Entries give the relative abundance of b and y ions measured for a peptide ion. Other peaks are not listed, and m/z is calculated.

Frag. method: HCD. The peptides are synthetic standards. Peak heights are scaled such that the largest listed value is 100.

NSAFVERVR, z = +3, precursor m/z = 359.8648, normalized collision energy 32
• 658.399	4 "y5"
• 559.331	4 "y4"
• 482.272	21 "y8^2"
• 438.756	23 "y7^2"
• 430.288	2 "y3"
• 403.238	100 "y6^2"
• 329.703	55 "y5^2"
• 280.169	14 "y4^2"
• 274.187	6 "y2"
• 215.648	13 "y3^2"
• 202.082	3 "b2"
• 175.119	34 "y1"

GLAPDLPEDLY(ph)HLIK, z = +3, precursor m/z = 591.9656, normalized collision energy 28
• 1207.576	71 "y9"
• 981.481	13 "y7"
• 802.392	24 "y13^2"
• 766.873	98 "y12^2"
• 753.370	11 "y5"
• 718.347	28 "y11^2"
• 660.834	34 "y10^2"
• 604.292	93 "y9^2"
• 491.244	7 "y7^2"
• 433.730	10 "y6^2"
• 242.150	26 "b3"
• 171.113	100 "b2"
• 147.113	7 "y1"

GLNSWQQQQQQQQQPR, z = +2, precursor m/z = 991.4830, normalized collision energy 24
• 1710.794	6 "b14"
• 1582.736	10 "b13"
• 1424.699	15 "y11"
• 1326.619	5 "b11"
• 1296.640	26 "y10"
• 1198.560	5 "b10"
• 1168.582	26 "y9"
• 1070.501	10 "b9"
• 1040.523	40 "y8"
• 942.443	12 "b8"
• 912.465	35 "y7"
• 906.430	9 "y14^2"
• 849.409	15 "y13^2"
• 814.384	13 "b7"
• 805.893	9 "y12^2"
• 784.406	27 "y6"
• 712.853	12 "y11^2"
• 686.326	10 "b6"
• 656.347	29 "y5"
• 528.289	21 "y4"
• 400.230	37 "y3"
• 372.188	5 "b4"
• 272.172	100 "y2"

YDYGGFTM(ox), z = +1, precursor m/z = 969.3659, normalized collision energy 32
• 804.320	4 "b7"
• 703.272	6 "b6"
• 691.276	6 "y6"
• 556.204	8 "b5"
• 528.212	13 "y5"
• 499.182	1 "b4"
• 471.191	4 "y4"
• 442.161	3 "b3"
• 414.169	16 "y3"
• 279.098	16 "b2"
• 267.101	100 "y2"
• 166.053	46 "y1"

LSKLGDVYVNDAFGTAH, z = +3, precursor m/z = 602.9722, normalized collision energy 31
• 1275.658	2 "b12"
• 975.551	6 "b9"
• 931.427	14 "y9"
• 876.483	49 "b8"
• 847.413	5 "y16^2"
• 832.358	57 "y8"
• 718.315	27 "y7"
• 713.419	49 "b7"
• 614.351	14 "b6"
• 603.289	50 "y6"
• 602.814	10 "b11^2"
• 532.251	60 "y5"
• 499.324	3 "b5"
• 466.217	2 "y9^2"
• 442.302	5 "b4"
• 438.745	7 "b8^2"
• 385.183	53 "y4"
• 357.213	7 "b7^2"
• 329.218	4 "b3"
• 328.162	11 "y3"
• 307.679	1 "b6^2"
• 302.148	2 "y6^2"
• 266.629	3 "y5^2"
• 227.114	27 "y2"
• 201.123	8 "b2"
• 156.077	100 "y1"

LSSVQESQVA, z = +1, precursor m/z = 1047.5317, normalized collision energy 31
• 958.484	36 "b9"
• 859.416	66 "b8"
• 731.357	41 "b7"
• 661.315	20 "y6"
• 644.325	100 "b6"
• 515.282	70 "b5"
• 387.224	42 "b4"
• 317.182	12 "y3"
• 288.155	39 "b3"
• 201.123	30 "b2"
• 189.123	6 "y2"

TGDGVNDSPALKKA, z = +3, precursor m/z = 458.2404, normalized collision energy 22
• 714.451	3 "y7"
• 659.263	8 "b7"
• 636.333	78 "y13^2"
• 627.419	17 "y6"
• 607.822	100 "y12^2"
• 550.309	47 "y11^2"
• 521.798	8 "y10^2"
• 472.264	31 "y9^2"
• 430.193	6 "b5"
• 357.729	14 "y7^2"
• 314.213	17 "y6^2"
• 274.103	17 "b3"
• 218.150	6 "y2"
• 159.076	33 "b2"

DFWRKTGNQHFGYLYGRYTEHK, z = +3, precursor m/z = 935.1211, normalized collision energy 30
• 1386.680	33 "y11"
• 1329.659	33 "y10"
• 1329.125	11 "b21^2"
• 1260.596	56 "b20^2"
• 1166.595	22 "y9"
• 1133.549	11 "b9"
• 1053.511	33 "y8"
• 957.458	11 "b15^2"
• 891.447	33 "b7"
• 890.448	22 "y7"
• 875.926	33 "b14^2"
• 835.907	22 "y13^2"
• 819.384	44 "b13^2"
• 767.378	11 "y12^2"
• 737.852	33 "b12^2"
• 709.342	78 "b11^2"
• 635.807	100 "b10^2"
• 605.283	11 "b4"
• 284.172	56 "y2"
• 147.113	22 "y1"

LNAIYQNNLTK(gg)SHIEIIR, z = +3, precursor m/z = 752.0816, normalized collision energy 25
• 1551.860	1 "y12"
• 1323.774	2 "y10"
• 1210.690	5 "y9"
• 1109.643	1 "y8"
• 1071.077	5 "y17^2"
• 1014.055	24 "y16^2"
• 978.537	26 "y15^2"
• 927.479	3 "b15^2"
• 921.995	100 "y14^2"
• 867.505	6 "y7"
• 840.463	19 "y13^2"
• 817.420	1 "b7"
• 806.416	2 "b13^2"
• 780.473	4 "y6"
• 776.434	21 "y12^2"
• 719.412	7 "y11^2"
• 703.377	1 "b6"
• 662.391	2 "y10^2"
• 643.414	2 "y5"
• 605.849	5 "y9^2"
• 575.319	2 "b5"
• 555.325	3 "y8^2"
• 530.330	5 "y4"
• 434.256	2 "y7^2"
• 412.255	7 "b4"
• 401.287	2 "y3"
• 299.171	42 "b3"
• 288.203	2 "y2"
• 228.134	22 "b2"
• 175.119	4 "y1"

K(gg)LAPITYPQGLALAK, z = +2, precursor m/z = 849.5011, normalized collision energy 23
• 1551.889	1 "b14"
• 1480.852	2 "b13"
• 1455.857	2 "y14"
• 1367.768	3 "b12"
• 1342.773	39 "y13"
• 1296.731	2 "b11"
• 1271.736	100 "y12"
• 1174.683	3 "y11"
• 1126.625	1 "b9"
• 1061.599	14 "y10"
• 960.551	8 "y9"
• 901.514	13 "b7"
• 797.488	18 "y8"
• 776.448	3 "b14^2"
• 740.930	2 "b13^2"
• 738.451	5 "b6"
• 684.388	2 "b12^2"
• 671.890	13 "y13^2"
• 637.403	9 "b5"
• 636.372	4 "y12^2"
• 572.377	2 "y6"
• 427.266	84 "b3"
• 402.271	2 "y4"
• 356.229	24 "b2"
• 331.234	3 "y3"
• 218.150	3 "y2"
• 147.113	1 "y1"

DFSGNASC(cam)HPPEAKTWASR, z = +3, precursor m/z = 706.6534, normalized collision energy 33
• 1142.595	100 "y10"
• 1045.542	24 "y9"
• 928.429	68 "y17^2"
• 884.913	30 "y16^2"
• 856.402	12 "y15^2"
• 819.447	8 "y7"
• 799.381	17 "y14^2"
• 763.862	19 "y13^2"
• 720.346	10 "y12^2"
• 640.331	10 "y11^2"
• 620.315	11 "y5"
• 571.801	55 "y10^2"
• 523.275	15 "y9^2"
• 519.267	9 "y4"
• 350.135	6 "b3"
• 333.188	5 "y3"
• 263.103	23 "b2"
• 175.119	10 "y1"

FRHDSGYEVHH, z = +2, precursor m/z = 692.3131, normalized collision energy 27
• 1228.549	71 "b10"
• 1091.490	48 "b9"
• 1080.449	6 "y9"
• 992.422	29 "b8"
• 943.390	3 "y8"
• 863.379	3 "b7"
• 828.363	9 "y7"
• 700.316	2 "b6"
• 684.310	4 "y5"
• 643.295	2 "b5"
• 614.778	41 "b10^2"
• 556.263	16 "b4"
• 546.249	8 "b9^2"
• 540.728	2 "y9^2"
• 521.247	2 "y4"
• 496.715	11 "b8^2"
• 441.236	1 "b3"
• 392.204	8 "y3"
• 304.177	6 "b2"
• 293.136	20 "y2"
• 156.077	100 "y1"

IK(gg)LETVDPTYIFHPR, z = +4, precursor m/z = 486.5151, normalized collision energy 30
• 1030.547	5 "y8"
• 933.494	32 "y7"
• 915.481	4 "y14^2"
• 913.499	4 "b7"
• 832.446	53 "y6"
• 798.472	7 "b6"
• 699.404	67 "b5"
• 673.349	2 "y11^2"
• 669.383	58 "y5"
• 622.825	2 "y10^2"
• 598.356	16 "b4"
• 573.291	36 "y9^2"
• 556.299	69 "y4"
• 515.777	100 "y8^2"
• 469.313	7 "b3"
• 467.251	22 "y7^2"
• 416.727	17 "y6^2"
• 409.231	25 "y3"
• 382.529	5 "y9^3"
• 356.229	14 "b2"
• 350.205	4 "b5^2"
• 344.187	40 "y8^3"
• 335.195	6 "y5^2"
• 299.682	2 "b4^2"
• 278.653	4 "y4^2"
• 272.172	40 "y2"
• 175.119	6 "y1"